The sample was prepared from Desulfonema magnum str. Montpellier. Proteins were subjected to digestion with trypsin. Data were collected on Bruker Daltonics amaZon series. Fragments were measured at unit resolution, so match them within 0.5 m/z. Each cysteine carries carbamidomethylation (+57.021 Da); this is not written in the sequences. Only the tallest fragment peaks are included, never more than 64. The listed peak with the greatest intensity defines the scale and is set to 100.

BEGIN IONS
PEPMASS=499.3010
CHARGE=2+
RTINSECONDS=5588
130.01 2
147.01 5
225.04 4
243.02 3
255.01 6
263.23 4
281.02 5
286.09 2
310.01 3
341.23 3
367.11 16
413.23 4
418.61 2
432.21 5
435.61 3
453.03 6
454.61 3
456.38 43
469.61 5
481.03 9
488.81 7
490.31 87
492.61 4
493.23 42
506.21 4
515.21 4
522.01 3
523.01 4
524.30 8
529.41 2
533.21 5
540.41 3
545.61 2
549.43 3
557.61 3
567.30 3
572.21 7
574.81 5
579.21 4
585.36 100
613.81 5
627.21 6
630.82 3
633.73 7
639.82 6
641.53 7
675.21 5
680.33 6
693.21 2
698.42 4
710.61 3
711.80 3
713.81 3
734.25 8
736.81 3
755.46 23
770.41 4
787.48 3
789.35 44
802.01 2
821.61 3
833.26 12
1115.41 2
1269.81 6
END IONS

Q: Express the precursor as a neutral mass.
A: It is 996.587 Da, since (m/z − 1.00728) × 2 gives that value.

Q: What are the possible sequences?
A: ELGLEPIVK
Assignment confidence: almost certain, 99%

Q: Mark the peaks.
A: {"585.36": "y5", "490.31": "parent-H2O++", "456.38": "y4", "755.46": "y7", "833.26": "b8-H2O", "734.25": "b7-H2O", "524.30": "b5-H2O", "147.01": "y1", "698.42": "y6", "225.04": "b2-H2O", "413.23": "b4", "567.30": "y5-H2O", "243.02": "b2"}

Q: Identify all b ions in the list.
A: b2 and b4.

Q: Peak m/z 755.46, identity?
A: The identity of the m/z 755.46 peak is y7: the last 7 residues (GLEPIVK), charge 1+.

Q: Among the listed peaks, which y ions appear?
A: y1, y4, y5, y6 and y7.